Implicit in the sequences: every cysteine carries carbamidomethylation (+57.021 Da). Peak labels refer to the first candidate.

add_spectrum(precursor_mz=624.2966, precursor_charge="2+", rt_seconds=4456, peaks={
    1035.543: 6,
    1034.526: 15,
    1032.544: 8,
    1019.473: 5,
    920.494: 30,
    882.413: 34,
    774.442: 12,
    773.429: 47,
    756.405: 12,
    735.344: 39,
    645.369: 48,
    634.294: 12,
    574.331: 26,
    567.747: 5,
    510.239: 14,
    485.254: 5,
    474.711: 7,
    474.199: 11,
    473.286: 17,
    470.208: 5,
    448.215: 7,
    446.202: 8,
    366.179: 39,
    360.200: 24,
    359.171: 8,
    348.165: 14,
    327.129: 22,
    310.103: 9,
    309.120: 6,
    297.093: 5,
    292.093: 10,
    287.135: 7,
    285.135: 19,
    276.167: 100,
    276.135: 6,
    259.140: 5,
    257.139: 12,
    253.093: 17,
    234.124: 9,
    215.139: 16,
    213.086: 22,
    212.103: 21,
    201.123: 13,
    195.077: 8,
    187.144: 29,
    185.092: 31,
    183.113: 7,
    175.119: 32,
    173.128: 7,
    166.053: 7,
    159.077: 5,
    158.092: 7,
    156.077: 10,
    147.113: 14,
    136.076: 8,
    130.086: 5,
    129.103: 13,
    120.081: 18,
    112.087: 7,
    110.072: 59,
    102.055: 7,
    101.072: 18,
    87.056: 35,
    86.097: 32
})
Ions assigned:
- y1 +R, 175.119
- y2 +T, 276.167
- y4 +GD, 448.215
- y5 +W, 634.294
- y6 +T, 735.344
- y7 +F, 882.413
- y8 +H, 1019.473
- y8++, 510.239
- y9++ +D, 567.747
- b3 +LDH, 366.179
- y1-NH3, 158.092
- y2-NH3, 259.140
- y6-H2O++, 359.171
- b3-H2O, 348.165
- a2, 201.123
- imm(L/I), 86.097
- imm(H), 110.072
- imm(R-NH3), 112.087
- imm(F), 120.081
Putative IDs:
1. LDHFTWGDTR (confidence 99%)
Modified residues: none; Precursor error: +4.5 ppm; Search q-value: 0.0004; Source protein: Putative serine protease pcp-1 (pcp-1, P34610); Observed mass: 1246.579 Da; Order not fixed by the main ion series: G7-D8

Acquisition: Species in the dataset: Caenorhabditis elegans and Homo sapiens. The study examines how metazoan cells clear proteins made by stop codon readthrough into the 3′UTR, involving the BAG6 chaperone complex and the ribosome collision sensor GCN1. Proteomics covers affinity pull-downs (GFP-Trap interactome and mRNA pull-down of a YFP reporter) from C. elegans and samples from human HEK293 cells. Enzyme: trypsin. Recorded with HCD fragmentation (instrument: Q Exactive HF).